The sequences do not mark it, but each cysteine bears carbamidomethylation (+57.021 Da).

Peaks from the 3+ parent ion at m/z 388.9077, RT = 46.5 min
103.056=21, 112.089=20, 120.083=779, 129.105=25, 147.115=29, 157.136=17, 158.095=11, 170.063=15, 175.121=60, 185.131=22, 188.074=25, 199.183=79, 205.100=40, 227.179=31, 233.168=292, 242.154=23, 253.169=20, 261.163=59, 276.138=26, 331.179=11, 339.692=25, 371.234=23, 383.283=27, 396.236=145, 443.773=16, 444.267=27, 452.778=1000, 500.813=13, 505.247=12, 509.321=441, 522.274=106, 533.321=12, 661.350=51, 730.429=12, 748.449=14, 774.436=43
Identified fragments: y1 +R at 175.121 | y4 +PYS at 522.274 | y5^2+ +R at 339.692 | y6^2+ +I at 396.236 | y7^2+ +L at 452.778 | y8^2+ +L at 509.321 | b2 +FL at 261.163 | y1-NH3 at 158.095 | y4-NH3 at 505.247 | y5-NH3 at 661.350 | y5-NH3^2+ at 331.179 | y6-NH3 at 774.436 | y7-H2O^2+ at 443.773 | y7-NH3^2+ at 444.267 | y8-NH3^2+ at 500.813 | a2 at 233.168 | int LL-CO at 199.183 | int LL at 227.179 | int LIR at 383.283 | imm R-NH3 at 112.089 | imm F at 120.083
Assignment: FLLIRPYSR
Confidence: 99%
Modified residues: none | Molecular formula: C56H89N15O12 | Theoretical neutral mass: 1163.6815 Da | Mass error: +16.9 ppm | Matched intensity: 91% | Bond coverage: 6 of 8 | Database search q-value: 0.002 | From protein: ABC transporter permease (BTBSAS_10017, A0A1D2LYV4) | Residues: 82-90 | Organism: Brochothrix thermosphacta | Measured neutral mass: 1163.701 Da | Stretches of unproven order: P6-S8

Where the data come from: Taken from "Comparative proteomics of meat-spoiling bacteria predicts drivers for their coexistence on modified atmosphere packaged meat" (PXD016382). Protein cleavage by trypsin. Recorded with HCD fragmentation (instrument: Q Exactive HF-X).